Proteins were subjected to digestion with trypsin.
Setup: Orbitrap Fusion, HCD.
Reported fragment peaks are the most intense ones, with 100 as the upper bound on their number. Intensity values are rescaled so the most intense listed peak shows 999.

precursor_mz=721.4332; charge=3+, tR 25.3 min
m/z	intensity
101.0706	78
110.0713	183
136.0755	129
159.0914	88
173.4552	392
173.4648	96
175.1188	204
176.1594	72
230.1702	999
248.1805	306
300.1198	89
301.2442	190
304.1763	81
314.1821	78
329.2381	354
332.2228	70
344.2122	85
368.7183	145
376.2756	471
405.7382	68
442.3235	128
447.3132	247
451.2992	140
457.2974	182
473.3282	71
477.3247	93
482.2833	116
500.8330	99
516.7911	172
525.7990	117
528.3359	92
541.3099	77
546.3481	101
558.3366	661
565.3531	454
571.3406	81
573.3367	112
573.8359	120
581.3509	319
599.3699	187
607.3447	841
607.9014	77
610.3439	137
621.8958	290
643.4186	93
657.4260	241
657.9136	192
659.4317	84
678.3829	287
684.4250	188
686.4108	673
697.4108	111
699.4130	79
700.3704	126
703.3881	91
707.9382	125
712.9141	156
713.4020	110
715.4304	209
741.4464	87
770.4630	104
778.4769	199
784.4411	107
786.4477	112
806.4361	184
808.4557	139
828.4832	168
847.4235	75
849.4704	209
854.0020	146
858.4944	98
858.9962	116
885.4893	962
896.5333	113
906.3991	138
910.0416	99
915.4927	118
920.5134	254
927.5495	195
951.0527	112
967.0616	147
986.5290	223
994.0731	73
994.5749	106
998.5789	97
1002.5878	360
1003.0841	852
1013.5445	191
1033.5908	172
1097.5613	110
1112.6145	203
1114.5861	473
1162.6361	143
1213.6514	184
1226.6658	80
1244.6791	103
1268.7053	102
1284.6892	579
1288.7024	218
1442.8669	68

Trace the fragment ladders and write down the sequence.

In neutral form, the 3+ precursor at m/z 721.4332 has a mass of 2161.278 Da.

y ions: C-terminus first, starting mass water plus a proton (19.018):
y1 376.2756: +357.2578 = K(+229.16)
y2 447.3132: +71.0376 = A
y3 607.3447: +160.0315 = C(+57.02)
y5 849.4704: +242.1257 = a mass that would fit E + L/I
y6 920.5134: +71.0430 = A
y7 1033.5908: +113.0774 = L/I
y8 1162.6361: +129.0453 = E
Step from the final y ion to the whole peptide (MH+): 999.65 = residues left unassigned

b ions read from the N-terminal end; the starting point is a proton (1.007):
b1 344.2122: +343.2049 = N with the terminal +229.16
b2 457.2974: +113.0852 = L/I
b 1442.8669: +985.5695 = residues left unassigned

From b 457.2974, y 1162.6361 and the neutral mass: 543.36 = residues left unassigned
From b 1442.8669, y 849.4704 and the neutral mass: 129.04 = E
From b 1442.8669, y 607.3447 and the neutral mass: 113.08 = L/I

Together the steps give (+229.16)-NL[543.36]ELAELC(+57.02)AK(+229.16), with each open stretch written as its mass. L = Leu or Ile.

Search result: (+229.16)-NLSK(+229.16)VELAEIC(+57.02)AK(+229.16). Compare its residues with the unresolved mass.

Gap 543.36 -> SK(+229.16)V (543.358)
The peptide's calculated mass is 2161.275 Da.

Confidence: near certain, 99%
What each peak is: {"230.1702": "intact tag", "304.1763": "y3 2+", "344.2122": "b1", "376.2756": "y1", "447.3132": "y2", "451.2992": "b4 2+", "457.2974": "b2", "500.8330": "b5 2+", "565.3531": "b6 2+", "607.3447": "y3", "621.8958": "b7 2+", "715.4304": "precursor-H2O 3+", "778.4769": "b10 2+", "849.4704": "y5", "858.4944": "b11 2+", "858.9962": "b11 2+ isotope", "910.0416": "y12 2+", "920.5134": "y6", "1033.5908": "y7", "1162.6361": "y8", "1244.6791": "y9-NH3", "1442.8669": "b9"}
Likely co-fragmented peptide: (+229.16)-VQAELDQVVGR [z=2] - y1 175.1188, b3 528.3359, y5 558.3366, b5 770.4630, y7 786.4477, b6 885.4893, y8 915.4927, y9 986.5290, b7 1013.5445, b8 1112.6145, y10 1114.5861, b10 1268.7053